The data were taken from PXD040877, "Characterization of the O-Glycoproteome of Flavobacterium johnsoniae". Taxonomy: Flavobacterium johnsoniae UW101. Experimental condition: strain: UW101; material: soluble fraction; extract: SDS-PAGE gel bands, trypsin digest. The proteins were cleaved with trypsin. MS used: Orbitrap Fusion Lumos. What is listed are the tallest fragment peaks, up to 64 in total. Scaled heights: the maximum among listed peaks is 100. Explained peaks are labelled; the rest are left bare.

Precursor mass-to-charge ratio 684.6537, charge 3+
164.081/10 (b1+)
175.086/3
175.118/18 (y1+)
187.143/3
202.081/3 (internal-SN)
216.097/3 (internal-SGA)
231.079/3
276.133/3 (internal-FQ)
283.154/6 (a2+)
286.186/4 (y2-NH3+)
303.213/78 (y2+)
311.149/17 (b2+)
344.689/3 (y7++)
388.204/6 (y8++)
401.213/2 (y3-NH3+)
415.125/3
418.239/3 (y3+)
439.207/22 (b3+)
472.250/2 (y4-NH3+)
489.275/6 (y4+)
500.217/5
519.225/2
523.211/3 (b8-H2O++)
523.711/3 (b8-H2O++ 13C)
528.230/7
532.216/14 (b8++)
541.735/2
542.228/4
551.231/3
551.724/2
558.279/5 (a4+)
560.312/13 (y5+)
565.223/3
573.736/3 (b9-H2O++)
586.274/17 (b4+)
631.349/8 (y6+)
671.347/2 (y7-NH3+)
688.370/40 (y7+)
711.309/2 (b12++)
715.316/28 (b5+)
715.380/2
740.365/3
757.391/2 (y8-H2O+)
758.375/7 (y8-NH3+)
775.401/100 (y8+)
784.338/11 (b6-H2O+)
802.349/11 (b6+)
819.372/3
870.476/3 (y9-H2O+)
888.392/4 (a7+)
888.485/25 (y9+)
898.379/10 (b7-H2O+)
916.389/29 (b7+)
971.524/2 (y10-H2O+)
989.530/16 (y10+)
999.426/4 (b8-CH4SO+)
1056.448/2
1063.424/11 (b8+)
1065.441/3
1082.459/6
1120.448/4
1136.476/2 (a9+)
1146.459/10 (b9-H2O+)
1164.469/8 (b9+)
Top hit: [Delta:H(2)C(2)]-HFQFESNM[Oxidation]TLSGAAADKR (good)
Modified residues: an acetaldehyde adduct on the N-terminus and oxidation on M8
Precursor error: -6.7 ppm
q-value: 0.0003
Protein's organism: Flavobacterium johnsoniae
Observed mass: 2050.939 Da